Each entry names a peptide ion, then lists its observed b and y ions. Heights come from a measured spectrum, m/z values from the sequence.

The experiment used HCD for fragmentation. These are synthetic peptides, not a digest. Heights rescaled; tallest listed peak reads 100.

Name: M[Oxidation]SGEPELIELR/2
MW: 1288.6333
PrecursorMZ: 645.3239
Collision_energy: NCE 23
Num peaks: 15
175.119 5 y1
235.075 19 b2
288.203 4 y2
292.096 5 b3
417.246 10 y3
421.139 52 b4
435.258 9 y7²⁺
530.330 5 y4
643.414 6 y5
760.318 3 b7
869.509 100 y7
873.402 4 b8
998.552 4 y8
1055.573 16 y9
1142.605 4 y10

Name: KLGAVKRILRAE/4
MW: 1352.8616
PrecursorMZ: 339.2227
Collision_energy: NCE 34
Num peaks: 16
148.060 4 y1
219.098 2 y2
299.208 3 b3
328.882 5 y8³⁺
352.561 5 y9³⁺
370.245 6 b4
371.568 14 y10³⁺
375.199 4 y3
379.238 10 y6²⁺
409.263 9 y11³⁺
443.285 66 y7²⁺
488.283 4 y4
492.819 32 y8²⁺
528.338 18 y9²⁺
556.849 100 y10²⁺
601.367 4 y5

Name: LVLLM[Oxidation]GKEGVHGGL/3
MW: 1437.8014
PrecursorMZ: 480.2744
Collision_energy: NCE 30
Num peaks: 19
132.102 21 y1
189.123 3 y2
213.160 51 b2
246.145 4 y3
326.244 6 b3
383.204 24 y4
427.230 3 y9²⁺
482.272 3 y5
500.748 53 y10²⁺
539.294 10 y6
557.290 53 y11²⁺
613.832 100 y12²⁺
654.361 3 b13²⁺
663.366 28 y13²⁺
668.336 10 y7
796.431 4 y8
853.453 27 y9
1000.488 17 y10
1113.572 4 y11

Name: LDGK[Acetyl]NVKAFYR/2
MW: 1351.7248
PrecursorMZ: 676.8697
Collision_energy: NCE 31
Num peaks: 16
175.119 25 y1
229.118 8 b2
338.182 7 y2
449.251 4 y7²⁺
456.245 4 b4
485.251 19 y3
534.303 15 y8²⁺
556.288 52 y4
562.814 100 y9²⁺
570.288 8 b5
620.328 61 y10²⁺
684.383 73 y5
783.451 34 y6
897.494 56 y7
1124.621 23 y9
1239.648 12 y10

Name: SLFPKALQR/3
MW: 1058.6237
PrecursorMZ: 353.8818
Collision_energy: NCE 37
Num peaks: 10
175.119 21 y1
201.123 7 b2
303.178 9 y2
308.200 9 y5²⁺
356.727 20 y6²⁺
416.262 18 y3
430.261 2 y7²⁺
487.299 100 y4
615.394 72 y5
712.446 24 y6

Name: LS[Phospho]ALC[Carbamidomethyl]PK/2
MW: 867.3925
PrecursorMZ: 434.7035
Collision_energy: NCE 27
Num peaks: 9
147.113 8 y1
244.166 100 y2
259.144 5 y4²⁺
281.090 13 b2
352.127 3 b3
404.196 52 y3
517.280 41 y4
588.317 46 y5
755.316 35 y6

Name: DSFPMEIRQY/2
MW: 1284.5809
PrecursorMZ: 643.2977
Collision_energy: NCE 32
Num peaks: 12
182.081 3 y1
203.066 6 b2
310.140 1 y2
447.187 1 b4
466.241 10 y3
468.734 51 y7²⁺
542.268 6 y8²⁺
579.325 19 y4
708.367 33 y5
839.408 36 y6
936.461 100 y7
1083.529 3 y8

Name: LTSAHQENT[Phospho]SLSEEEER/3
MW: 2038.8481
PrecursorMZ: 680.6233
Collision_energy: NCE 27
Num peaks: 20
175.119 5 y1
215.139 13 b2
304.162 5 y2
389.664 4 y6²⁺
433.204 9 y3
441.209 5 b8²⁺
446.206 3 y7²⁺
510.267 3 b5
562.247 18 y4
637.251 3 y10²⁺
675.290 5 b12²⁺
691.289 23 y5
767.368 4 b7
778.321 100 y6
881.411 16 b8
891.405 22 y7
913.365 19 y15²⁺
963.889 8 y16²⁺
978.437 9 y8
1149.457 4 b10

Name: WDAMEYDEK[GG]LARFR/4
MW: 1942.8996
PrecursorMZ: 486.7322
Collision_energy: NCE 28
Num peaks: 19
175.119 2 y1
275.166 2 y4²⁺
302.114 6 b2
331.708 5 y5²⁺
345.202 2 y7³⁺
373.151 11 b3
383.544 4 y8³⁺
437.898 13 y9³⁺
452.777 15 y6²⁺
504.191 3 b4
517.299 43 y7²⁺
524.593 6 y11³⁺
548.272 2 y12³⁺
574.812 100 y8²⁺
586.614 2 y13³⁺
633.234 5 b5
656.344 61 y9²⁺
720.865 39 y10²⁺
786.385 14 y11²⁺

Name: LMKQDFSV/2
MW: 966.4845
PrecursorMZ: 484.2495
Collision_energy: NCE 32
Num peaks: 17
118.086 75 y1
205.118 100 y2
245.132 17 b2
251.146 2 b4²⁺
308.660 9 b5²⁺
352.187 4 y3
362.187 2 y6²⁺
373.227 3 b3
382.194 2 b6²⁺
425.710 5 b7²⁺
501.285 13 b4
595.272 9 y5
616.312 35 b5
723.367 97 y6
763.381 18 b6
850.413 11 b7
854.408 43 y7